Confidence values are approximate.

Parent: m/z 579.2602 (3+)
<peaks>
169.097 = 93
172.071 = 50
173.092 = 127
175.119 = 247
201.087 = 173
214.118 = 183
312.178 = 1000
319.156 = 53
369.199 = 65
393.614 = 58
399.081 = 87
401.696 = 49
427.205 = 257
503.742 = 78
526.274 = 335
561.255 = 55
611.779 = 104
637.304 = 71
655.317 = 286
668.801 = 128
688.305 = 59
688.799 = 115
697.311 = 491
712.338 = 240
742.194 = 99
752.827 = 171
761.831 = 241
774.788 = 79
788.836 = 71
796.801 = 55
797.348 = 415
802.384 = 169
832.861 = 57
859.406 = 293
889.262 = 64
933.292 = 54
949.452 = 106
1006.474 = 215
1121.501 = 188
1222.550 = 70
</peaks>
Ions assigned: 175.119 y1 +R; 312.178 y2 +H; 427.205 y3 +D; 526.274 y4 +V; 655.317 y5 +E; 802.384 y6 +F; 401.696 y6(2+); 949.452 y7 +F; 1121.501 y8 +D[Carbamidomethyl]; 561.255 y8(2+); 1222.550 y9 +T; 611.779 y9(2+); 668.801 y10(2+) +N; 697.311 y11(2+) +G; 761.831 y12(2+) +E; 797.348 y13(2+) +A; 832.861 y14(2+) +A; 214.118 b3 +AAA; 637.304 y5-H2O; 319.156 y5-H2O(2+); 688.305 y11-H2O(2+); 688.799 y11-NH3(2+); 752.827 y12-H2O(2+); 788.836 y13-NH3(2+); 172.071 internal GN; 173.092 internal AE-CO; 201.087 internal AE
Interpretation: AAAEGNTD[Carbamidomethyl]FFEVDHR (0.35); or AAAEGNTDFFE[Carbamidomethyl]VDHR (0.20); or none of these (0.45)

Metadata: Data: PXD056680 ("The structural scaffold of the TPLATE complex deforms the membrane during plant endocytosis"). The sample was sourced from Arabidopsis thaliana. Peptides were generated by digestion with trypsin.